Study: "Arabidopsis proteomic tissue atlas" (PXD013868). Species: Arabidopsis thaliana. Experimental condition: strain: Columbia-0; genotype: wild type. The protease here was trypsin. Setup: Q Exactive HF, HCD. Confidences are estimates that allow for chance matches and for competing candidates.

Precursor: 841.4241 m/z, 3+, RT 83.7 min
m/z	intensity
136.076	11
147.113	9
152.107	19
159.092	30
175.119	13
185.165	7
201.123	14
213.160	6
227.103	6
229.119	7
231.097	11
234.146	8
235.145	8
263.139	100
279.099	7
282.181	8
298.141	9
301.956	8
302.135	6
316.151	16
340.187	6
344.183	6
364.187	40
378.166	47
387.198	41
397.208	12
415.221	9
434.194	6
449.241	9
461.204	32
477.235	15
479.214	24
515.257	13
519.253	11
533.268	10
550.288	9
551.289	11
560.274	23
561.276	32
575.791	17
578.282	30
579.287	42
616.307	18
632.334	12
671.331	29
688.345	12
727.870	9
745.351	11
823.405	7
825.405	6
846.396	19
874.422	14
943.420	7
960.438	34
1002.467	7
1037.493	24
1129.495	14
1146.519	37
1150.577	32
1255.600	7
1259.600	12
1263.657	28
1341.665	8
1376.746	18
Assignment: IVATHTDSPDILIWNTETQPDR (secure, 99%)
Elemental formula: C110H172N30O38; Calculated mass: 2521.2449 Da; Error: +2.2 ppm; Explained intensity: 37%; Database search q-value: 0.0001; Neutral mass: 2521.250 Da
Assigned peaks: 159.092 [immonium W], 175.119 [y1], 185.165 [a2], 213.160 [b2], 387.198 [y3], 515.257 [y4], 519.253 [b10^2+], 575.791 [b11^2+], 616.307 [y5], 632.334 [b12^2+], 745.351 [y6], 825.405 [b8], 846.396 [y7], 943.420 [y8-NH3], 960.438 [y8], 1037.493 [b10], 1129.495 [y9-NH3], 1146.519 [y9], 1150.577 [b11], 1259.600 [y10], 1263.657 [b12], 1376.746 [b13]